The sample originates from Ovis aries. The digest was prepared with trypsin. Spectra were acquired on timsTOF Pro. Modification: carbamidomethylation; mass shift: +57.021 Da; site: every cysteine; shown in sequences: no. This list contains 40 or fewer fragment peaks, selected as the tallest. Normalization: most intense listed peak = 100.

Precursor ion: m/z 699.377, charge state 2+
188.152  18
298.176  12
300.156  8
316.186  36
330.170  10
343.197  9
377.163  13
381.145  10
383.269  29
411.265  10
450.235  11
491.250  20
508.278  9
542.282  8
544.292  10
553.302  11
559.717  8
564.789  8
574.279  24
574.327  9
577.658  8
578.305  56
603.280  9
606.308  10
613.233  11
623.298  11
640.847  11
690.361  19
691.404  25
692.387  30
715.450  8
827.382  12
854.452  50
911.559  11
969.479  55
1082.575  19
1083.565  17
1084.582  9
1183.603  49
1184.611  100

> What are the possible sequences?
{"TLTIDYIQFQR": "firm, 99%"}

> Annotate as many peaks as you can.
578.305: y4 | 854.452: y6 | 969.479: y7 | 1183.603: y9 | 316.186: b3 | 298.176: b3-H2O | 411.265: b4-H2O

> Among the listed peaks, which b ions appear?
b3.

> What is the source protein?
Carnitine palmitoyltransferase 2 (CPT2, A0AC11B2G3), residues 440 to 450; the same sequence is also encoded elsewhere (other genes: 1).